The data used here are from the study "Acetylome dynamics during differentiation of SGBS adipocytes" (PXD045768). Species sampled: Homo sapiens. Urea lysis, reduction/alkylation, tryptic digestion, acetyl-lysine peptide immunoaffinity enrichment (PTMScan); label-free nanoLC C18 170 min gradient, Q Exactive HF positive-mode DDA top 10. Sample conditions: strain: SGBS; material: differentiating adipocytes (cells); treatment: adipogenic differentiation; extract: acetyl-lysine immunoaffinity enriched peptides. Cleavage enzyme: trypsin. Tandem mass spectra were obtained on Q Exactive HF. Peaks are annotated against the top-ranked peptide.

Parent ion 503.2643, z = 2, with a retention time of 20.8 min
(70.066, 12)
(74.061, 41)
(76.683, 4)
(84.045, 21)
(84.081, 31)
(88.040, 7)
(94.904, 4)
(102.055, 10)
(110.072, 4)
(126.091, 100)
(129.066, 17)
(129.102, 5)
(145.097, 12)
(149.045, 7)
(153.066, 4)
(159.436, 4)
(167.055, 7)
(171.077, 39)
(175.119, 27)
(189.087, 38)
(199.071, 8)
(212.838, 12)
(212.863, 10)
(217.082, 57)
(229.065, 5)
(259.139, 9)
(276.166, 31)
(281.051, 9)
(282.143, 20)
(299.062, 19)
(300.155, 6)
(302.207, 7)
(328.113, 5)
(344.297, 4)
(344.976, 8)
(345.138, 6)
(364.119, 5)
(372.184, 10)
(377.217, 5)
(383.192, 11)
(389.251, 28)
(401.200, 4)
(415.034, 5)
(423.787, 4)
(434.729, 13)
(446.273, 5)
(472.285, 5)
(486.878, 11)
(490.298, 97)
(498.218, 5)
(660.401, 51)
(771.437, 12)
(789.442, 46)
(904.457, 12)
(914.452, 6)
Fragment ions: y1 (175.119) | y2 (276.166) | y3 (389.251) | y4 (490.298) | y5 (660.401) | y6 (789.442) | y7 (904.457) | b2 (217.082) | y2-NH3 (259.139) | y4-H2O (472.285) | y6-H2O (771.437) | b2-H2O (199.071) | b3-H2O (328.113) | b4-H2O (498.218) | a1 (74.061) | a2 (189.087) | internal EK[+42.0106]-H2O (282.143) | internal EK[+42.0106] (300.155) | internal EK[+42.0106]T-H2O (383.192) | internal EK[+42.0106]T (401.200) | E-H2O immonium (84.045) | D immonium (88.040) | E immonium (102.055) | K(ac)-NH3 immonium (126.091)
Peptide candidates: {"TDEK[+42.0106]TLTR": 0.99}
PTMs: acetylation on K4
Elemental formula: C41H72N12O17
Calculated mass: 1004.5138 Da
Precursor error: +0.2 ppm
Bond coverage: 7 of 7
Peptide ends: one end was not made by the enzyme
Residues the ladder does not order: none